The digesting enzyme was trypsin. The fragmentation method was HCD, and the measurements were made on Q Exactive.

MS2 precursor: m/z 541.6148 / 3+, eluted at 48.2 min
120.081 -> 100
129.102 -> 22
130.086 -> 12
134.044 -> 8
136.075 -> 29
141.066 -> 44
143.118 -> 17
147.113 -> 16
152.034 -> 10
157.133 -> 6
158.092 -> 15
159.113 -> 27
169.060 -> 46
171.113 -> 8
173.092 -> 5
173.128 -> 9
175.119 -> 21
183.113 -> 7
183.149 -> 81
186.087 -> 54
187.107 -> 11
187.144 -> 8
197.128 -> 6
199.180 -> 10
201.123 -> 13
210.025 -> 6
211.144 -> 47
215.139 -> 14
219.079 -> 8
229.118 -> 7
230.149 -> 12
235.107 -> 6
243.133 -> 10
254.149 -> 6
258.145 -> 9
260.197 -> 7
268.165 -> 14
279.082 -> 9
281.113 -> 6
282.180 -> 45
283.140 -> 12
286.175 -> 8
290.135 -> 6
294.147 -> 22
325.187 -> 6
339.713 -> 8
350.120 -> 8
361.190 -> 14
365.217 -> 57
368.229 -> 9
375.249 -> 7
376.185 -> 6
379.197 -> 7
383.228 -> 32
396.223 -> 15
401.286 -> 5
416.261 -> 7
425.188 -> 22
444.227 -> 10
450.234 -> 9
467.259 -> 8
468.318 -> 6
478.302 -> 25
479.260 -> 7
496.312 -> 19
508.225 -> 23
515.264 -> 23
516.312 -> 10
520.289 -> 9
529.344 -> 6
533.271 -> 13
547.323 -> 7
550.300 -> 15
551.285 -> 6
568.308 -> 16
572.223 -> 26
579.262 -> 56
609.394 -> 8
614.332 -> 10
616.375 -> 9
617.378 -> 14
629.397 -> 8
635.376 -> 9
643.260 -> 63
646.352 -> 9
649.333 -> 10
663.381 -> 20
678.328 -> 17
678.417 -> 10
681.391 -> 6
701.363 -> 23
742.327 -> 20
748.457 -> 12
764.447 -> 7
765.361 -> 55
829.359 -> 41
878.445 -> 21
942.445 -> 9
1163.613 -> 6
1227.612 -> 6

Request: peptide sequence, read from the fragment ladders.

Given a precursor m/z of 541.6148 and a charge of 3+, the neutral mass equals 1621.823 Da.

Series: y; read from: C-terminus; start: water plus a proton (19.018):
y1 147.113: +128.095 = K
y2 294.147: +147.034 = M(+15.99)
y3 425.188: +131.041 = M
y4 572.223: +147.035 = M(+15.99)
y5 643.260: +71.037 = A
y6 742.327: +99.067 = V
y7 829.359: +87.032 = S
y8 942.445: +113.086 = L/I
y(n) 1227.612: +285.167 = a gap that may be V + W (this step gives no order)
MH+ - last y ion: 395.22 = a gap (residues unknown)

b series, read from the N-terminus, beginning at a proton (1.007):
b2 186.087: +185.080 = a gap that may be A + N, or G + Q (this step gives no order)
b3 283.140: +97.053 = P
b4 396.223: +113.083 = L/I
b5 467.259: +71.036 = A
b6 568.308: +101.049 = T
b7 681.391: +113.083 = L/I

These steps get as far as [185.080]PLATLLSVAM(ox)MM(ox)K, leaving the gaps open. Read L as L or I.

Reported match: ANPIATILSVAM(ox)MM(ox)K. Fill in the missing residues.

- AN: calculated 185.080, observed 185.080
Calculated mass 1621.824 Da; observed 1621.823 Da.

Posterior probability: 90%
Assignments: y1-18 = 129.102 | y1-17 = 130.086 | y1 = 147.113 | a2 = 158.092 | b2-17 = 169.060 | b2 = 186.087 | y2-64 = 230.149 | int(SVA) = 258.145 | int(IAT-18) = 268.165 | int(PIA) = 282.180 | b3 = 283.140 | int(IAT) = 286.175 | y2 = 294.147 | int(NPI) = 325.187 | int(AM(ox)M) = 350.120 | y3-64 = 361.190 | a4 = 368.229 | b4-17 = 379.197 | int(PIAT) = 383.228 | b4 = 396.223 | y3 = 425.188 | b5-17 = 450.234 | b5 = 467.259 | int(PIATI) = 496.312 | y4-64 = 508.225 | b6-18 = 550.300 | b6-17 = 551.285 | b6 = 568.308 | y4 = 572.223 | y5-64 = 579.262 | int(PIATIL) = 609.394 | y5 = 643.260 | b7-18 = 663.381 | y6-64 = 678.328 | b7 = 681.391 | y6 = 742.327 | y7-64 = 765.361 | y7 = 829.359 | y8-64 = 878.445 | y8 = 942.445 | y11-64 = 1163.613 | y11 = 1227.612